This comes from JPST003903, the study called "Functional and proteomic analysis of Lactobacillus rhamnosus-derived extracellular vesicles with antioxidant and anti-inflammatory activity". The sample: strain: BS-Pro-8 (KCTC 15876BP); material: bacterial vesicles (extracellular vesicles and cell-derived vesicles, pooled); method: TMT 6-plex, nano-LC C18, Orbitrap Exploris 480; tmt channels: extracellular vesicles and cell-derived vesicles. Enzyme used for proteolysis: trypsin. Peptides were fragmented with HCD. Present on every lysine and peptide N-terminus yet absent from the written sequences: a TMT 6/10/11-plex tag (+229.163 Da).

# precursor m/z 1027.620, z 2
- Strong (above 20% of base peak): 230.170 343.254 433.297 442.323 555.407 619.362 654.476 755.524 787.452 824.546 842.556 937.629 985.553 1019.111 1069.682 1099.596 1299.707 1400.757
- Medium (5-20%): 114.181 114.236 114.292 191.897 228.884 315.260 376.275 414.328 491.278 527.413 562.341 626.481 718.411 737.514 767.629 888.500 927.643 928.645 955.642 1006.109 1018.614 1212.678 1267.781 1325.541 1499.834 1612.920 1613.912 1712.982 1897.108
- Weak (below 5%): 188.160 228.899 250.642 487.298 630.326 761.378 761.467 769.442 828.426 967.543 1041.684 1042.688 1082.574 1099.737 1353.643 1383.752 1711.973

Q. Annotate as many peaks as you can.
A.
  230.17 whole tag
  315.26 a1
  343.25 b1
  376.28 y1
  414.33 a2
  433.30 y2
  442.32 b2
  527.41 a3
  555.41 b3
  562.34 y3
  619.36 y4
  626.48 a4
  654.48 b4
  737.51 b5-H2O
  755.52 b5
  769.44 y6-H2O
  787.45 y6
  824.55 b6-H2O
  842.56 b6
  888.50 y7
  927.64 a7
  928.65 a7 isotope
  937.63 b7-H2O
  955.64 b7
  967.54 y8-H2O
  985.55 y8
  1018.61 p-H2O^2
  1019.11 p-NH3^2
  1041.68 a8
  1042.69 a8 isotope
  1069.68 b8
  1082.57 y9-NH3
  1099.60 y9
  1212.68 y10
  1267.78 b10
  1299.71 y11
  1400.76 y12
  1499.83 y13
  1612.92 y14
  1613.91 y14 isotope
  1711.97 y15
  1712.98 y15 isotope

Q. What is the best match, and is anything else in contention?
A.
#1 LVLVTSINPTPAGEGK, probability 0.99

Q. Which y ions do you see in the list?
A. y1, y2, y3, y4, y6, y7, y8, y9, y10, y11, y12, y13, y14 and y15.

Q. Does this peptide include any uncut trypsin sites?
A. None were missed.

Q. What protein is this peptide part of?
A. Formate--tetrahydrofolate ligase (fhs, A0AAP8J335), residues 58 to 73.

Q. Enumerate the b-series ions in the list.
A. b1, b2, b3, b4, b5, b6, b7, b8 and b10.